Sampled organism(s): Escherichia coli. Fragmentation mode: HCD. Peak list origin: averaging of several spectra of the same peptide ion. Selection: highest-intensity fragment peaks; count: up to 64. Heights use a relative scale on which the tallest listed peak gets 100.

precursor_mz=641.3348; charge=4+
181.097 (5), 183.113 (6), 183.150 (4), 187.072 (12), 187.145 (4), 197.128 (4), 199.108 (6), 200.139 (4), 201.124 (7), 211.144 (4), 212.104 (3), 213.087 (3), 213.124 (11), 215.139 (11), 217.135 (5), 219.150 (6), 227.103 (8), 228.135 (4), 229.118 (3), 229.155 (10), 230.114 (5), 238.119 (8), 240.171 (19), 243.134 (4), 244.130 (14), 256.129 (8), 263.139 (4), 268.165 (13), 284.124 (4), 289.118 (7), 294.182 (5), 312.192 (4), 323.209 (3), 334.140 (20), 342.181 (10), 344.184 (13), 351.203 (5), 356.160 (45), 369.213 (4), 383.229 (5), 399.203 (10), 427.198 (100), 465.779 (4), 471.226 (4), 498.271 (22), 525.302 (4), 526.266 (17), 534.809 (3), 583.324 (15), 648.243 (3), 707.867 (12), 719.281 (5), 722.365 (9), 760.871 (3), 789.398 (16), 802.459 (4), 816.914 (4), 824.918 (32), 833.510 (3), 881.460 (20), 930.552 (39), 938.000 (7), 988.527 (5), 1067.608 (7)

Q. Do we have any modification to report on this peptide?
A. Nope.

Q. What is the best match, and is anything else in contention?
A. DAFVGPTLIAYSMEHPGAAARLFK (secure)

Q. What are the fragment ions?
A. 187.072 [b2], 238.119 [internal GPT-H2O], 256.129 [internal GPT], 294.182 [y2], 312.192 [internal PTL], 334.140 [b3], 369.213 [internal GPTL], 465.779 [y9++], 707.867 [y13++], 789.398 [y14++], 824.918 [y15++], 881.460 [y16++], 930.552 [y9], 938.000 [y17++], 988.527 [y18++], 1067.608 [y10]

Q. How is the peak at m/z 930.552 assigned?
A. m/z 930.552 = y9; the last 9 residues (PGAAARLFK), charge 1+.